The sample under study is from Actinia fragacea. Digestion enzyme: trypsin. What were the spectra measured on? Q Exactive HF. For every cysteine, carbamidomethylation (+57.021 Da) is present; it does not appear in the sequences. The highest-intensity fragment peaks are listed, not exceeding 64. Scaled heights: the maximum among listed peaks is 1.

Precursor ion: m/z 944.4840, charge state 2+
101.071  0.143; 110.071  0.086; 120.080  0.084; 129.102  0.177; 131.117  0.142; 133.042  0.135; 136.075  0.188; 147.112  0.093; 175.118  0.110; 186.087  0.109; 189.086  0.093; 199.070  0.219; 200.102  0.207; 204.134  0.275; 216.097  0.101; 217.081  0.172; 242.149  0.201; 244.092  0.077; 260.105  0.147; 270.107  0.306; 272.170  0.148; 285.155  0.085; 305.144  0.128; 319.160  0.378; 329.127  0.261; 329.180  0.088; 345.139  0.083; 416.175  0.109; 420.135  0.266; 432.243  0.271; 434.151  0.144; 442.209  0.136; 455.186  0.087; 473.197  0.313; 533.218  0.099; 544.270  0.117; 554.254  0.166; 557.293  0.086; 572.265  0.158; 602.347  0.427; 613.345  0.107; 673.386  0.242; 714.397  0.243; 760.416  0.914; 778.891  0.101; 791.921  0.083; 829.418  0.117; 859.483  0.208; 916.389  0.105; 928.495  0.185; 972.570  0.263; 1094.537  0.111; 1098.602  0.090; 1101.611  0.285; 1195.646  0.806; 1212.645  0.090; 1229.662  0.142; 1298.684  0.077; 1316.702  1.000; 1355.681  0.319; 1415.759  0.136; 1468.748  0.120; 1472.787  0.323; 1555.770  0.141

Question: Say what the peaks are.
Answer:
m/z 147.112: y1 +K
m/z 204.134: y2 +G
m/z 319.160: y3 +D
m/z 432.243: y4 +I
m/z 602.347: y6 +GL
m/z 673.386: y7 +A
m/z 760.416: y8 +S
m/z 859.483: y9 +V
m/z 972.570: y10 +L
m/z 1101.611: y11 +E
m/z 1229.662: y12 +Q
m/z 1316.702: y13 +S
m/z 1415.759: y14 +V
m/z 1472.787: y15 +G
m/z 217.081: b2 +DT
m/z 416.175: b4 +AQ
m/z 473.197: b5 +G
m/z 572.265: b6 +V
m/z 916.389: b9 +SQE
m/z 129.102: y1-H2O
m/z 1212.645: y12-NH3
m/z 1298.684: y13-H2O
m/z 791.921: y16-H2O^2
m/z 199.070: b2-H2O
m/z 270.107: b3-H2O
m/z 455.186: b5-H2O
m/z 554.254: b6-H2O
m/z 189.086: a2
m/z 544.270: a6
m/z 186.087: internal-QG
m/z 200.102: internal-AQ
m/z 216.097: internal-SQ
m/z 242.149: internal-AGL
m/z 285.155: internal-QGV
m/z 329.180: internal-SAGL
m/z 345.139: internal-SQE
m/z 101.071: imm(Q)

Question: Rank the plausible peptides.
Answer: DTAQGVSQELVSAGLIDGK (confidence 0.99)

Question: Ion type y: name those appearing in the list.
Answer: y1, y2, y3, y4, y6, y7, y8, y9, y10, y11, y12, y13, y14 and y15.

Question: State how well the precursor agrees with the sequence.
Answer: The calculated m/z equals 944.4865; accordingly, the error equals -2.7 ppm.

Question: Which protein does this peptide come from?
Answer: non-specific serine/threonine protein kinase (LOC116300045, A0A6P8IBI6, Actinia tenebrosa), residues 446 to 464.